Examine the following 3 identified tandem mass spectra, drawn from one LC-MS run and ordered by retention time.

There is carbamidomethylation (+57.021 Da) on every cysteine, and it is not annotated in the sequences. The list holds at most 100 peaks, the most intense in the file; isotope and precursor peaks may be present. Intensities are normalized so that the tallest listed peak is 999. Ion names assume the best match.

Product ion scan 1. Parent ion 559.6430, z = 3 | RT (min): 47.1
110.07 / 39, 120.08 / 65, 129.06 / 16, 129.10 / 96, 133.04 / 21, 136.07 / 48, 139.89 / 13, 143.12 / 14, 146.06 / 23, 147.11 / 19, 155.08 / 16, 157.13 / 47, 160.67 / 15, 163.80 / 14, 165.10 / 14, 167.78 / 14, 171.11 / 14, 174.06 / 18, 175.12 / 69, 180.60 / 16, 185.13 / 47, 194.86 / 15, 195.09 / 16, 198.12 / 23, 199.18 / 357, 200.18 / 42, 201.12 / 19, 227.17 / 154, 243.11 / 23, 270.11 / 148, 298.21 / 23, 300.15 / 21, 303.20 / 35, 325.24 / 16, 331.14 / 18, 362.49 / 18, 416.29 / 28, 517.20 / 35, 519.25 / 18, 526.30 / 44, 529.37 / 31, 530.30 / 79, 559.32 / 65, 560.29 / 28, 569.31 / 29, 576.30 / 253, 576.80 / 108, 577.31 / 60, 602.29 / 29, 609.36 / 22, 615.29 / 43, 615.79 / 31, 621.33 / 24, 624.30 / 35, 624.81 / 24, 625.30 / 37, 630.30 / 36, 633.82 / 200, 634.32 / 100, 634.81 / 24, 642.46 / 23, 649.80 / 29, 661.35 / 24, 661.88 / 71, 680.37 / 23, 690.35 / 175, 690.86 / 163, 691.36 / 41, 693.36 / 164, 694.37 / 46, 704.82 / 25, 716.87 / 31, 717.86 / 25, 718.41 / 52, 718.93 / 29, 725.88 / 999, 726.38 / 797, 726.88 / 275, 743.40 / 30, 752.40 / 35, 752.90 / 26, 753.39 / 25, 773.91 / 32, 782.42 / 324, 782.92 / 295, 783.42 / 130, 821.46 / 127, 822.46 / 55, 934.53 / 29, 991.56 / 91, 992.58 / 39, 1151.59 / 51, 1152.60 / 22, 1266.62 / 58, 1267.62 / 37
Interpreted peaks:
ion	m/z
y1 +R	175.12
y4 +NQI	530.30
y5 +Y	693.36
y6 +K	821.46
y7 +L	934.53
y8 +G	991.56
y9 +C	1151.59
y9(2+)	576.30
y10 +D	1266.62
y10(2+)	633.82
y11(2+) +L	690.35
y12(2+) +A	725.88
y13(2+) +L	782.42
b2 +IL	227.17
b3 +A	298.21
y10-NH3(2+)	625.30
y12-H2O(2+)	716.87
y13-NH3(2+)	773.91
b13-NH3(2+)	743.40
a2	199.18
internal GL-CO	143.12
internal LA-CO	157.13
internal GL	171.11
internal LA	185.13
internal NQ	243.11
internal ALD	300.15
internal CGL	331.14
internal YNQI	519.25
immonium C(cam)	133.04
immonium Y	136.07
a2 iso1	200.18
y9(2+) iso1	576.80
y9(2+) iso2	577.31
y10(2+) iso1	634.32
y10(2+) iso2	634.81
y11(2+) iso1	690.86
y11(2+) iso2	691.36
y5 iso1	694.37
y12(2+) iso1	726.38
y12(2+) iso2	726.88
y13(2+) iso1	782.92
y13(2+) iso2	783.42
y6 iso1	822.46
y8 iso1	992.58
y10 iso1	1267.62
Putative peptide: ILALDCGLKYNQIR [99%]
Chemical formula: C74H125N21O21S; Protein match: Multifunctional protein CAD (CAD, P27708); Taxon: Homo sapiens

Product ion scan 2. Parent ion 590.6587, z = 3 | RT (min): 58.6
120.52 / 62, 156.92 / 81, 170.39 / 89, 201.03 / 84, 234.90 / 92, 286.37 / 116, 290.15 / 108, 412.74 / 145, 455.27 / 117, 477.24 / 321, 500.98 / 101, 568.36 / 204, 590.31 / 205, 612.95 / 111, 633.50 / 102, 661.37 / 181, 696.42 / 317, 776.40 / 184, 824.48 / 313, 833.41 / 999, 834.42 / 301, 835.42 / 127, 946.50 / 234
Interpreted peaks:
ion	m/z
y4	477.24
y6 +AL	661.37
y7 +D	776.40
y8 +G	833.41
y9 +I	946.50
b4	455.27
b5 +L	568.36
b6 +Q	696.42
b7 +Q	824.48
b7(2+)	412.74
y8 iso1	834.42
y8 iso2	835.42
Putative peptide: QRGLLQQIGDALSSQR [99%]
Chemical formula: C73H128N26O25; Protein match: Alpha-1,3-mannosyl-glycoprotein 2-beta-N-acetylglucosaminyltransferase (MGAT1, P26572); Taxon: Homo sapiens

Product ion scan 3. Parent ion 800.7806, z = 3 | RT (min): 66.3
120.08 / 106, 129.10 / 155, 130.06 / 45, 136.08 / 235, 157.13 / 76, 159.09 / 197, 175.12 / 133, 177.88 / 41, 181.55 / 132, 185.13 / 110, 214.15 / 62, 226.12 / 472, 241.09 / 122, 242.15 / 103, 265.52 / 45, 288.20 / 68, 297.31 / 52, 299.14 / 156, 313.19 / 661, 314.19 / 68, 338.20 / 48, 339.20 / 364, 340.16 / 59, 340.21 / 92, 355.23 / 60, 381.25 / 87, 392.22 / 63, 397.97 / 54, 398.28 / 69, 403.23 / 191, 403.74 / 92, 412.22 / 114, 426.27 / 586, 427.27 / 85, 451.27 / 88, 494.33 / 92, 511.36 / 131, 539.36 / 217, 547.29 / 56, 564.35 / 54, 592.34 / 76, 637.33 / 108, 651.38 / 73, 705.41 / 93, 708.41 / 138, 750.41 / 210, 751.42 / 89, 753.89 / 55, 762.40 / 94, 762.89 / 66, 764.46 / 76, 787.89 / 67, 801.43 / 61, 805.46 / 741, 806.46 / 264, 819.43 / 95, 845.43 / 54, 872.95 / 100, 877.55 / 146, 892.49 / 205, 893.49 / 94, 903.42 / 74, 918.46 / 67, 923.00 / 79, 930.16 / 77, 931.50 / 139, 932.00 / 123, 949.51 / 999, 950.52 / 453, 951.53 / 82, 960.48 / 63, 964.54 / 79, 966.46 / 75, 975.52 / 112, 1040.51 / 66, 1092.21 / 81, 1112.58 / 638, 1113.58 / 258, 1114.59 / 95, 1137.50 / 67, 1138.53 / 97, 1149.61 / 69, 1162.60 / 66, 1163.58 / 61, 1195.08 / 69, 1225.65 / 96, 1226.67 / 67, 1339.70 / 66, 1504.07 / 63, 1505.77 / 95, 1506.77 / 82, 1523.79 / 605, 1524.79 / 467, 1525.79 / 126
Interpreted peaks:
ion	m/z
y1 +R	175.12
y2 +I	288.20
y3 +Y	451.27
y4 +I	564.35
y5 +S	651.38
y6 +G	708.41
y7 +P	805.46
y7(2+)	403.23
y8 +S	892.49
y9 +G	949.51
y10 +Y	1112.58
y11 +L	1225.65
y12 +N	1339.70
y14 +PS	1523.79
y14(2+)	762.40
y17(2+) +PQI	931.50
b2 +AL	185.13
b3 +Q	313.19
b4 +I	426.27
b5 +L	539.36
b7 +PQ	764.46
b8 +I	877.55
y14-H2O	1505.77
y14-NH3(2+)	753.89
a2	157.13
a4	398.28
a5	511.36
internal LQ-CO	214.15
internal PQ	226.12
internal LQ	242.15
internal PSN	299.14
internal LPQ	339.20
internal LQI	355.23
internal IPSN	412.22
internal PQIPSN	637.33
immonium Y	136.08
b3 iso1	314.19
internal LPQ iso1	340.21
y7(2+) iso1	403.74
b4 iso1	427.27
y7 iso1	806.46
y17(2+) iso1	932.00
y9 iso1	950.52
y10 iso1	1113.58
y10 iso2	1114.59
y14-H2O iso1	1506.77
y14 iso1	1524.79
y14 iso2	1525.79
Putative peptide: ALQILPQIPSNLYGSPGSIYIR [99%]
Chemical formula: C111H178N28O31; Protein match: TGF-beta-activated kinase 1 and MAP3K7-binding protein 3 (TAB3, Q8N5C8); Taxon: Homo sapiens

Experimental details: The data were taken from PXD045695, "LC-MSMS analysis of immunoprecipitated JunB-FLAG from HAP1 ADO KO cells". Organism of origin: Homo sapiens. The study asks whether N-terminal cysteine proteins are acetylated by NatA or oxidised by the oxygen-sensing enzyme ADO. Here, FLAG-tagged JunB was immunoprecipitated from ADO knockout HAP1 cells treated with control siRNA or siRNA against NAA10 or NAA20, with two biological replicates each. The JunB N-terminal acetylation status was then determined by LC-MS/MS. enzyme=trypsin. Mass spectrometer: Orbitrap Eclipse. Fragmentation method: HCD.